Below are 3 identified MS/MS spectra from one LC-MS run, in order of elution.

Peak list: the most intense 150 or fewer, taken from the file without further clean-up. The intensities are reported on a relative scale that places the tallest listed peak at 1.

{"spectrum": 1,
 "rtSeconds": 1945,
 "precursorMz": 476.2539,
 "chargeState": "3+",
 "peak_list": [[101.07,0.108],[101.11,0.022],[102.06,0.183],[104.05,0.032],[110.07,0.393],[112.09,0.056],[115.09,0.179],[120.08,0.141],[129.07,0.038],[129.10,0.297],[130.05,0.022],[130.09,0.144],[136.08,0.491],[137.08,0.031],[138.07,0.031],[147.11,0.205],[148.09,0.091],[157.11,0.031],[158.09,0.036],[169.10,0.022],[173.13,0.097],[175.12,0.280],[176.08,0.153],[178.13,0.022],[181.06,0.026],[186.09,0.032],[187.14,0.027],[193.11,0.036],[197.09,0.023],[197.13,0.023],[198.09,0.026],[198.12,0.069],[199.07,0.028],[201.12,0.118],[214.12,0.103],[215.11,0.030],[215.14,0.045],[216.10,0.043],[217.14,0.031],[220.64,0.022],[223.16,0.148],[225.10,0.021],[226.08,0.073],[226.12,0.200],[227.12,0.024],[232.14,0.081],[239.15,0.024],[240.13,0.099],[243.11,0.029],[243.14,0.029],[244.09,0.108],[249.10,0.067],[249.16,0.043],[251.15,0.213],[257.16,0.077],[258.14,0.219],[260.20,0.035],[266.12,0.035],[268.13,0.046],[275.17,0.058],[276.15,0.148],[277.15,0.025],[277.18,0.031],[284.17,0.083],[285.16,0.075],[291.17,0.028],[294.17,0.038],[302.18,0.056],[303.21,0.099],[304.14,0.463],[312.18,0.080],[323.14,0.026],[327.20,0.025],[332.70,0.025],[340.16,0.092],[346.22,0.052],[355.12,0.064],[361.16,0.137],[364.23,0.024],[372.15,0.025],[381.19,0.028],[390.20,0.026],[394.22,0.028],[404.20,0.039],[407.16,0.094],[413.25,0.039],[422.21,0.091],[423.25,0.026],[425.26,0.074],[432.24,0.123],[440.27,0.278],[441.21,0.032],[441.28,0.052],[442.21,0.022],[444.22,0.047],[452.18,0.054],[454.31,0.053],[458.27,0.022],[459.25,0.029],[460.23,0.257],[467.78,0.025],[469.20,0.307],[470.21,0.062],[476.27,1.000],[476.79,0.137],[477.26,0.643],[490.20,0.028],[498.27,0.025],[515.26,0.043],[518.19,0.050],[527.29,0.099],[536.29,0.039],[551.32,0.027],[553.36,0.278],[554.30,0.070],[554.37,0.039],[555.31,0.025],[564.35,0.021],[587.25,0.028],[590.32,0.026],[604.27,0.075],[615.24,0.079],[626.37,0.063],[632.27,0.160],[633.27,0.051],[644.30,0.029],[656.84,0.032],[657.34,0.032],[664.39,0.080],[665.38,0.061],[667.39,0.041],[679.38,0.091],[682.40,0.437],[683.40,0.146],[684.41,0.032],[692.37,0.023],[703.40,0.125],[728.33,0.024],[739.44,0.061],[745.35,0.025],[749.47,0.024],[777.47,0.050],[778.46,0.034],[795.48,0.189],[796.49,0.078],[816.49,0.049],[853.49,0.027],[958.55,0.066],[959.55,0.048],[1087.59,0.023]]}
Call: PQNEYIELHRK
Conf.: 99%
Share of listed intensity explained: 39%
Cleavages seen: 9 of 10
Measured neutral mass: 1425.740 Da
Marked peaks: [(101.07, "immonium Q"), (101.11, "immonium K"), (102.06, "immonium E"), (110.07, "immonium H"), (112.09, "immonium R-NH3"), (129.10, "y1-H2O"), (130.09, "y1-NH3"), (136.08, "immonium Y"), (137.08, "immonium Y iso1"), (147.11, "y1"), (198.12, "a2"), (220.64, "y3++"), (226.12, "b2"), (227.12, "b2 iso1"), (277.18, "y4++"), (303.21, "y2"), (332.70, "y5-H2O++"), (340.16, "b3"), (372.15, "QNE internal"), (407.16, "NEY internal"), (423.25, "y3-NH3"), (440.27, "y3"), (441.28, "y3 iso1"), (452.18, "b4-NH3"), (469.20, "b4"), (470.21, "b4 iso1"), (553.36, "y4"), (604.27, "a5"), (615.24, "b5-NH3"), (632.27, "b5"), (633.27, "b5 iso1"), (656.84, "y10-NH3++"), (657.34, "y10-NH3++ iso1"), (664.39, "y5-H2O"), (682.40, "y5"), (683.40, "y5 iso1"), (684.41, "y5 iso2"), (728.33, "b6-NH3"), (745.35, "b6"), (777.47, "y6-H2O"), (778.46, "y6-NH3"), (795.48, "y6"), (796.49, "y6 iso1"), (958.55, "y7"), (959.55, "y7 iso1"), (1087.59, "y8")]
Probable second peptide in the scan: VNLVSGHVK/2 at m/z 476.78, with b2 214.12, b3 327.20, y5 527.29, y6 626.37, y7 739.44, y8 853.49

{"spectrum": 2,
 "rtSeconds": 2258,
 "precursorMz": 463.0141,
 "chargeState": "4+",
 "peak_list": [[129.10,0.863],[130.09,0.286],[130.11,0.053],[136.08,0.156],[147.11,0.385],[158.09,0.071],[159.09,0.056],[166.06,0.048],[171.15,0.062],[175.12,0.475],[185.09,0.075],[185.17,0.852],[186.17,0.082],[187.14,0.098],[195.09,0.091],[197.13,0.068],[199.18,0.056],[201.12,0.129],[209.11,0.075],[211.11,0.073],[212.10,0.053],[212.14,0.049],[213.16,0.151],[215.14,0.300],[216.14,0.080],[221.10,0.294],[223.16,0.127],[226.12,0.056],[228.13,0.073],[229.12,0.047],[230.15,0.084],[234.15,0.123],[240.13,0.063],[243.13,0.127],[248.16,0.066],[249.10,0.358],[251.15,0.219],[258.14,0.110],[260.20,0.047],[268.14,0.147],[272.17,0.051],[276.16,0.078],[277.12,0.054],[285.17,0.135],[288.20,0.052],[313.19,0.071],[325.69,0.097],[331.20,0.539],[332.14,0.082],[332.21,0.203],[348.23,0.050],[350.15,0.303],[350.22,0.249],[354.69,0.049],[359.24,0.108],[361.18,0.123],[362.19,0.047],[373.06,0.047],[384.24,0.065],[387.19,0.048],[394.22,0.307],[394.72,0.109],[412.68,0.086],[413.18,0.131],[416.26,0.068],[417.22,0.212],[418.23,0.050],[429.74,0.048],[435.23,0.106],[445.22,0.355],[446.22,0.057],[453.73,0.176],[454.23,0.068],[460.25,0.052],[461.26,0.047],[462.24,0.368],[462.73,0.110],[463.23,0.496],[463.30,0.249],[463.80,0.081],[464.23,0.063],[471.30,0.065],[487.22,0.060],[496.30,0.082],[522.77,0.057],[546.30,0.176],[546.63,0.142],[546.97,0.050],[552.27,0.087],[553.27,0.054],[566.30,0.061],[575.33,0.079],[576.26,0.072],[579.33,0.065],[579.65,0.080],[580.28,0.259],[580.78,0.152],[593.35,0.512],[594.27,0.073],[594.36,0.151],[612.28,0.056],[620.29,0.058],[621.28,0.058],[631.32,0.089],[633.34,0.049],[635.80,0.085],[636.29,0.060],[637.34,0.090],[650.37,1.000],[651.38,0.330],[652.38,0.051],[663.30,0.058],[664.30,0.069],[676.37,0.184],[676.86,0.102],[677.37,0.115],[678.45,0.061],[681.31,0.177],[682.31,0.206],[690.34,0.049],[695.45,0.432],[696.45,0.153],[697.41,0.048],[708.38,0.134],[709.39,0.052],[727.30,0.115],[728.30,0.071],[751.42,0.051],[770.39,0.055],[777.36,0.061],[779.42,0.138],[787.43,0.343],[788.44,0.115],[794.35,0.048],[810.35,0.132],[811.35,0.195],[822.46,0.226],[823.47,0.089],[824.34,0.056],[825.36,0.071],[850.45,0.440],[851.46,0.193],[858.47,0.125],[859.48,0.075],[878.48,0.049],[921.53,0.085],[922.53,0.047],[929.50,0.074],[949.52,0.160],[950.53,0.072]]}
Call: LVQRPPSAAAAHGPHALR
Conf.: 99%
Share of listed intensity explained: 27%
Cleavages seen: 12 of 17
Measured neutral mass: 1848.027 Da
Marked peaks: [(158.09, "y1-NH3"), (175.12, "y1"), (185.17, "a2"), (186.17, "a2 iso1"), (213.16, "b2"), (288.20, "y2"), (325.69, "y6++"), (359.24, "y3"), (384.24, "VQR internal"), (394.22, "y7++"), (394.72, "y7++ iso1"), (429.74, "y8++"), (496.30, "y4"), (546.30, "y16+++"), (546.63, "y16+++ iso1"), (546.97, "y16+++ iso2"), (579.33, "y17+++"), (593.35, "y5"), (594.36, "y5 iso1"), (633.34, "y6-NH3"), (650.37, "y6"), (651.38, "y6 iso1"), (652.38, "y6 iso2"), (676.86, "y14++"), (787.43, "y7"), (788.44, "y7 iso1"), (858.47, "y8"), (859.48, "y8 iso1"), (929.50, "y9")]

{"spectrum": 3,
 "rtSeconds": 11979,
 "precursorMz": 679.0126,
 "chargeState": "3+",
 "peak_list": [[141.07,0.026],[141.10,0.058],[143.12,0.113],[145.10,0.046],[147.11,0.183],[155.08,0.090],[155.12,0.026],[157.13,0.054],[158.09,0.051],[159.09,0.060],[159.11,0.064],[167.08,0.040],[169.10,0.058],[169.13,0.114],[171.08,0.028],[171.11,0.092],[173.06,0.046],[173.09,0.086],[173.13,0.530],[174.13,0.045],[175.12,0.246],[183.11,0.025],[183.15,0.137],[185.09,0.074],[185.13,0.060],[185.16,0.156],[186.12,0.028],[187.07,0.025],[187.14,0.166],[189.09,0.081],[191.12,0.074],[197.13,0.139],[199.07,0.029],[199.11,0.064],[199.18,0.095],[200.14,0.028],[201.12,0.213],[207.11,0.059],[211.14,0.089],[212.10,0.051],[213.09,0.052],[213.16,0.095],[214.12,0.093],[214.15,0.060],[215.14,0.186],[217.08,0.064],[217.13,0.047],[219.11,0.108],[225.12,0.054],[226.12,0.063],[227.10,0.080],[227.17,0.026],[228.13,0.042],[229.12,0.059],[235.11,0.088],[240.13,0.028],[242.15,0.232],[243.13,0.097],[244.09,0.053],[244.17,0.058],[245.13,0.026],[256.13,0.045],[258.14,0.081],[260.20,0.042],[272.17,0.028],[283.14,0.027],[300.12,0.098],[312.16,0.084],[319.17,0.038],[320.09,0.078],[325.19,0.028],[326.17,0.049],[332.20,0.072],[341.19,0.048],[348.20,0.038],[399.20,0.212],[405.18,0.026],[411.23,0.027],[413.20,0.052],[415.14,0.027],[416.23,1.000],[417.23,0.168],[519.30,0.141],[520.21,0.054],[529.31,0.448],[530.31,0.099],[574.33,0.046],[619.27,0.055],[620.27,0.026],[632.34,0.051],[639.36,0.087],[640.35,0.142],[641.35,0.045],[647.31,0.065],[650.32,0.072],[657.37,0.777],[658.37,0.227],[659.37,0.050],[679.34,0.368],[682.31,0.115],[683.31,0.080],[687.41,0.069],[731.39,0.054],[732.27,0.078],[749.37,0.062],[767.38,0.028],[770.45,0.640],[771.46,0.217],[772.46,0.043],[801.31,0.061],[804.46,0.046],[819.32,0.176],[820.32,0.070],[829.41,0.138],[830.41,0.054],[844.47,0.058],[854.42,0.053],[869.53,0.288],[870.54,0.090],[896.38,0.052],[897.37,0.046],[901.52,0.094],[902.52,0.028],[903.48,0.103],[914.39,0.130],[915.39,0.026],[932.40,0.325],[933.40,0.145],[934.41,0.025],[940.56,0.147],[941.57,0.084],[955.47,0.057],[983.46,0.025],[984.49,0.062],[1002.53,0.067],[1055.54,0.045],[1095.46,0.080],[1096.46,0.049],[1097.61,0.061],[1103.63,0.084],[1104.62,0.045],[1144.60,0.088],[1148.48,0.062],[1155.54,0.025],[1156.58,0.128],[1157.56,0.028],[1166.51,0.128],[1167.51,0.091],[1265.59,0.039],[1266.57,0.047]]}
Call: SIGM[Oxidation]DPSDIYAVIQIPGSR
Conf.: 99%
Share of listed intensity explained: 61%
Cleavages seen: 14 of 18
Measured neutral mass: 2034.016 Da
Marked peaks: [(143.12, "IG-CO internal"), (155.08, "PG internal"), (158.09, "y1-NH3"), (167.08, "PS-H2O internal"), (171.11, "IG internal"), (173.13, "a2"), (174.13, "a2 iso1"), (175.12, "y1"), (183.11, "b2-H2O"), (183.15, "IP-CO internal"), (185.09, "PS internal"), (185.16, "VI-CO internal"), (201.12, "b2"), (211.14, "IP internal"), (213.09, "DP internal"), (213.16, "VI internal"), (214.15, "IQ-CO internal"), (229.12, "DI internal"), (240.13, "b3-H2O"), (242.15, "IQ internal"), (245.13, "y2-NH3"), (258.14, "b3"), (300.12, "DPS internal"), (319.17, "y3"), (320.09, "GM[Oxidation]D internal"), (348.20, "IYA internal"), (399.20, "y4-NH3"), (405.18, "b4"), (413.20, "PSDI internal"), (415.14, "DPSD internal"), (416.23, "y4"), (417.23, "y4 iso1"), (520.21, "b5"), (529.31, "y5"), (530.31, "y5 iso1"), (639.36, "y6-H2O"), (640.35, "y6-NH3"), (641.35, "y6-NH3 iso1"), (647.31, "PSDIYA internal"), (657.37, "y6"), (658.37, "y6 iso1"), (770.45, "y7"), (771.46, "y7 iso1"), (772.46, "y7 iso2"), (801.31, "b8-H2O"), (819.32, "b8"), (820.32, "b8 iso1"), (869.53, "y8"), (870.54, "y8 iso1"), (914.39, "b9-H2O"), (915.39, "b9-H2O iso1"), (932.40, "b9"), (933.40, "b9 iso1"), (934.41, "b9 iso2"), (940.56, "y9"), (941.57, "y9 iso1"), (1095.46, "b10"), (1096.46, "b10 iso1"), (1103.63, "y10"), (1104.62, "y10 iso1"), (1166.51, "b11"), (1167.51, "b11 iso1"), (1265.59, "b12")]

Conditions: The sample under study is from Homo sapiens. Sample conditions: material: cell line; strain: JHOS4. Digested with trypsin. Fragmentation method: HCD.